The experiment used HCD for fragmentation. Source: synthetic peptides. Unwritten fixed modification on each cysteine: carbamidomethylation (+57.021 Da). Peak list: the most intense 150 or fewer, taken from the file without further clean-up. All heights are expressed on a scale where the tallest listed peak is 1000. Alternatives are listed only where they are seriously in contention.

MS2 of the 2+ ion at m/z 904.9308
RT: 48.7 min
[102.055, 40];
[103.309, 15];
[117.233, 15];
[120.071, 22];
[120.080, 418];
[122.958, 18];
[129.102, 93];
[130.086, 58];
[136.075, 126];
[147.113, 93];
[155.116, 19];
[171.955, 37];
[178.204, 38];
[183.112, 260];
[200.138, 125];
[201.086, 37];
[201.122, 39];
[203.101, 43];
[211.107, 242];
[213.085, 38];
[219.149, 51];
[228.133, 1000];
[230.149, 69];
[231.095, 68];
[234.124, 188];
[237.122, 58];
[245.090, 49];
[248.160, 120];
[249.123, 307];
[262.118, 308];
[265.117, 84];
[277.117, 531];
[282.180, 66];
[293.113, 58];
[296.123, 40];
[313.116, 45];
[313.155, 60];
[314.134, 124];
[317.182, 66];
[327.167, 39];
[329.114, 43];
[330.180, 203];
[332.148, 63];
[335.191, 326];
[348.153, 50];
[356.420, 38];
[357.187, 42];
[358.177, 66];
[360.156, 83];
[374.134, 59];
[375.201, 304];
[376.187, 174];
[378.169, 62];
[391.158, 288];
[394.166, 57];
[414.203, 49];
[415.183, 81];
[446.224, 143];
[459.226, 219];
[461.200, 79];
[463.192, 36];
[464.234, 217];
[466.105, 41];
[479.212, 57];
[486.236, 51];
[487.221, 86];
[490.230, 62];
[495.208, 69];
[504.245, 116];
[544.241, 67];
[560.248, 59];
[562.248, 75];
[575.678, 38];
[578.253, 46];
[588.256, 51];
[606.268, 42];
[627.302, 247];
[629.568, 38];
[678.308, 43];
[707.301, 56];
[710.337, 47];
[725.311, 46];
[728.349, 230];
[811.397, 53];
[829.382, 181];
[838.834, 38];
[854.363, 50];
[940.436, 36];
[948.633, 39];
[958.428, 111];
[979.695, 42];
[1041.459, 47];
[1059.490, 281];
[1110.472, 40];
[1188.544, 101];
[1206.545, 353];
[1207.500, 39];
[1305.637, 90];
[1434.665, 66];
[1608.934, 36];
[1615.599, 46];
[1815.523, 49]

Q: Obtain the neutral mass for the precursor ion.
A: 1807.847 Da, the result of (m/z minus 1.00728) times 2.

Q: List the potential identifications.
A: LNFEVFTETTYESTK, 99%

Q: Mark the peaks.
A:
| m/z | ion |
|---|---|
| 147.11 | y1 |
| 248.16 | y2 |
| 335.19 | y3 |
| 464.23 | y4 |
| 627.30 | y5 |
| 728.35 | y6 |
| 829.38 | y7 |
| 958.43 | y8 |
| 1059.49 | y9 |
| 1206.55 | y10 |
| 1305.64 | y11 |
| 1434.67 | y12 |
| 228.13 | b2 |
| 375.20 | b3 |
| 504.25 | b4 |
| 129.10 | y1-H2O |
| 130.09 | y1-NH3 |
| 230.15 | y2-H2O |
| 317.18 | y3-H2O |
| 446.22 | y4-H2O |
| 710.34 | y6-H2O |
| 811.40 | y7-H2O |
| 940.44 | y8-H2O |
| 1041.46 | y9-H2O |
| 1188.54 | y10-H2O |
| 211.11 | b2-NH3 |
| 357.19 | b3-H2O |
| 358.18 | b3-NH3 |
| 486.24 | b4-H2O |
| 487.22 | b4-NH3 |
| 200.14 | a2 |
| 203.10 | internal-TT |
| 213.09 | internal-TE-H2O |
| 231.10 | internal-TE |
| 234.12 | internal-NF-CO |
| 237.12 | internal-TY-CO |
| 249.12 | internal-FT |
| 262.12 | internal-NF |
| 265.12 | internal-TY |
| 277.12 | internal-FE |
| 293.11 | internal-YE |
| 376.19 | internal-FEV |
| 391.16 | internal-NFE |
| 479.21 | internal-FTET |
| 490.23 | internal-NFEV |
| 495.21 | internal-ETTY |
| 102.06 | immonium E |
| 120.08 | immonium F |
| 136.08 | immonium Y |

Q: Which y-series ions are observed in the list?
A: y1, y2, y3, y4, y5, y6, y7, y8, y9, y10, y11 and y12.

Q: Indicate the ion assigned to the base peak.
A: m/z 228.133 is labelled b2, which refers to the first 2 residues (LN), charge 1+.

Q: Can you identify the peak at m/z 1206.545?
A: At m/z 1206.545: y10, corresponding to the last 10 residues (FTETTYESTK), charge 1+.